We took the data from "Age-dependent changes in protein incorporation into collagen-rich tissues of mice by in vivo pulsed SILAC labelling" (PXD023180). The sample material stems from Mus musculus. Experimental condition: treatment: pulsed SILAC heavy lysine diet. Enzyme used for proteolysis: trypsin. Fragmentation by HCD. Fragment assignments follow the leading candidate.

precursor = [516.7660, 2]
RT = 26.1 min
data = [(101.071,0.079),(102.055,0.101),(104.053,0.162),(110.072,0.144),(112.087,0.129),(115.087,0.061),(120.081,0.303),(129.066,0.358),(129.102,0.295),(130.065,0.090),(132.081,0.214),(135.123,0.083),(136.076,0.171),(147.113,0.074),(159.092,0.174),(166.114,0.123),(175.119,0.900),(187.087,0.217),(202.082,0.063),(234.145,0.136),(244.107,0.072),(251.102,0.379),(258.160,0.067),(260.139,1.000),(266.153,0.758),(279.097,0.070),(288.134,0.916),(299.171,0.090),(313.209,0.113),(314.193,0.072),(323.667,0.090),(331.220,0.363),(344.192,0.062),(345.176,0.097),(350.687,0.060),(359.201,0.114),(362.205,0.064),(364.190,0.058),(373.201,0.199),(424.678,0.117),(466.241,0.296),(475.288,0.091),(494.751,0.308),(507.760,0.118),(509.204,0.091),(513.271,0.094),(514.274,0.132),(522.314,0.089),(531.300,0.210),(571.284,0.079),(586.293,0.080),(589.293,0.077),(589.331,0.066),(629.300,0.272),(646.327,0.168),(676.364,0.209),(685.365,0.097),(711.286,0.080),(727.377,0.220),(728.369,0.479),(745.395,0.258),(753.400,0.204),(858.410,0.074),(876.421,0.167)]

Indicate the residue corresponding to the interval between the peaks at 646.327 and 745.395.
The gap amounts to 99.068; the matching residue is valine (V) at residue mass 99.068.

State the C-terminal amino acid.
Residue: arginine (R).

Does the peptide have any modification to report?
No, none to report.

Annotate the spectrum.
175.119: y1; 331.220: y2; 531.300: y4; 266.153: y4^2+; 646.327: y5; 323.667: y5^2+; 745.395: y6; 373.201: y6^2+; 466.241: y7^2+; 288.134: b2; 858.410: b7; 313.209: y2-18; 314.193: y2-17; 514.274: y4-17; 629.300: y5-17; 727.377: y6-18; 728.369: y6-17; 260.139: a2; 507.760: parent-18^2+; 102.055: imm. E; 112.087: imm. R-17; 159.092: imm. W

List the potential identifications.
1) TWVDAERR (confident)

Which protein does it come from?
Aggrecan core protein (Acan, Q61282), residues 1942 to 1949.

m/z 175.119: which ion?
Peak m/z 175.119 -> y1: the last residue (R), charge 1+.